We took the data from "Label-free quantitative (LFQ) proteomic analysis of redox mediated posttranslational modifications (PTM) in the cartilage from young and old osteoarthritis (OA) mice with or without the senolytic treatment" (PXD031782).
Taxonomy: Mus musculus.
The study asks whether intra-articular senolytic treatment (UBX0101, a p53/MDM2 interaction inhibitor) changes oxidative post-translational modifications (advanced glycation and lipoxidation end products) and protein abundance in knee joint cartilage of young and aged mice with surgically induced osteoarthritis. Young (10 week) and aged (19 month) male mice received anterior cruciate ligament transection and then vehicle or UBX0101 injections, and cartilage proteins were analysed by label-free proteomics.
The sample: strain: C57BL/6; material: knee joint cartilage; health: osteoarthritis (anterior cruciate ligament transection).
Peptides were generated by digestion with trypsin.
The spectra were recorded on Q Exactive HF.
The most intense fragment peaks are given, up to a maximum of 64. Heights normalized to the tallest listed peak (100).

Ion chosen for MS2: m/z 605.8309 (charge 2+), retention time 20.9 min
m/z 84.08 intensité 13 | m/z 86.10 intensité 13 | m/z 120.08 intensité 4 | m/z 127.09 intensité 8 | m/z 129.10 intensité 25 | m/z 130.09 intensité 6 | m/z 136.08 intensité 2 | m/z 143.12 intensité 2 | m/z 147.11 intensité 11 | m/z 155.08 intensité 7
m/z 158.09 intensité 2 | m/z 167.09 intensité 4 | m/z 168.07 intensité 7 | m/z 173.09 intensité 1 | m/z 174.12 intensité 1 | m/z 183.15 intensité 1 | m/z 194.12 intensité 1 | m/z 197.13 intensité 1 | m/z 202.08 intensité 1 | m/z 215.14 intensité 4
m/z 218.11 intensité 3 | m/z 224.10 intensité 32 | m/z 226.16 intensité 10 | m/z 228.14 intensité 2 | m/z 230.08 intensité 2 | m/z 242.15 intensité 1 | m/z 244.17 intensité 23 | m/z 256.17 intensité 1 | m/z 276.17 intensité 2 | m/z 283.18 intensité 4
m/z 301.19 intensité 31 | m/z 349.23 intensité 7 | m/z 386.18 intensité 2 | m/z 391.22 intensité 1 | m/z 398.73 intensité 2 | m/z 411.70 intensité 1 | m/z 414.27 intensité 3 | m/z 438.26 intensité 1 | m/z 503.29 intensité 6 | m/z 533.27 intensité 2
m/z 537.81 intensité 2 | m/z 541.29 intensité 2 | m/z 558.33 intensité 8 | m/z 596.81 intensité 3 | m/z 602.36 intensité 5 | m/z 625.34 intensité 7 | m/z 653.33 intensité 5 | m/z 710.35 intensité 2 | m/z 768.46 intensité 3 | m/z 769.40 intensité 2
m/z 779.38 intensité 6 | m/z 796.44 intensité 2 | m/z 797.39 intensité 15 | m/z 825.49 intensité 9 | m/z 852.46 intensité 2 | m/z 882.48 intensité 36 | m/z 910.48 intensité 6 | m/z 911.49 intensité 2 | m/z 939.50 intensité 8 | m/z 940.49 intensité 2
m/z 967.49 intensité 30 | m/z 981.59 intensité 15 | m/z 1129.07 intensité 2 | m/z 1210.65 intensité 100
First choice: (cam)-GDRGPIGSIGPK
Match probability: 0.65
Alternative assignments: GD(cam)RGPIGSIGPK (confidence 0.05); anything else (confidence 0.30)
The doubt is over which residue is modified.
Annotated peaks (first sequence): 84.08 = immonium K-NH3 | 86.10 = immonium L/I | 129.10 = y1-H2O | 130.09 = y1-NH3 | 147.11 = y1 | 202.08 = a2 | 226.16 = y2-H2O | 230.08 = b2 | 244.17 = y2 | 283.18 = y3-H2O | 301.19 = y3 | 386.18 = b3 | 414.27 = y4 | 541.29 = y6-NH3 | 558.33 = y6 | 625.34 = a6 | 653.33 = b6 | 710.35 = b7 | 768.46 = y8 | 769.40 = a8 | 779.38 = b8-H2O | 797.39 = b8 | 825.49 = y9 | 882.48 = a9 | 910.48 = b9 | 939.50 = a10 | 967.49 = b10 | 981.59 = y10 | 1210.65 = parent